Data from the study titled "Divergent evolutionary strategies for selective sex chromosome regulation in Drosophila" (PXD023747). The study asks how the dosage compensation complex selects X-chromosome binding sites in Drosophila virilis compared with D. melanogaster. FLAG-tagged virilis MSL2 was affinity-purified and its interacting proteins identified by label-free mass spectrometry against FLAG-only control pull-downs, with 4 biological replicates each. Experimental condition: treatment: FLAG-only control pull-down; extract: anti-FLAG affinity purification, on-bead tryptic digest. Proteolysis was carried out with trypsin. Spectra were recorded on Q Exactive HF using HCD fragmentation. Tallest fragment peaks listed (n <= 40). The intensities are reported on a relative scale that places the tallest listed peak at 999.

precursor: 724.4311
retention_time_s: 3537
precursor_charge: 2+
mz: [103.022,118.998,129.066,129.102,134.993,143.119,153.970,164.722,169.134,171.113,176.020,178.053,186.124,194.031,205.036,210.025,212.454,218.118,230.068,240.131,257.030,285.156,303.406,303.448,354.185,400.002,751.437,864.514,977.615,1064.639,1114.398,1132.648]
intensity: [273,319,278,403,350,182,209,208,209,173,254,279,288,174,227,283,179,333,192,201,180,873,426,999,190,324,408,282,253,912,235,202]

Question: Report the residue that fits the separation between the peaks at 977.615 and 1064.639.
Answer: Here the gap is 87.024, a match for serine (S) with its residue mass of 87.032.

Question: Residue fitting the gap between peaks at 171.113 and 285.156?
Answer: The gap equals 114.043 and corresponds to asparagine (N), which has a residue mass of 114.043.

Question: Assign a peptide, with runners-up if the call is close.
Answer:
1. VANVSLLALYKEK (99%)

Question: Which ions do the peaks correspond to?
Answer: 129.10 [y(1)-H2O], 143.12 [a(2)], 171.11 [b(2)], 285.16 [b(3)], 751.44 [y(6)], 864.51 [y(7)], 977.62 [y(8)], 1064.64 [y(9)]

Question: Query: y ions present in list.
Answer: y6, y7, y8 and y9.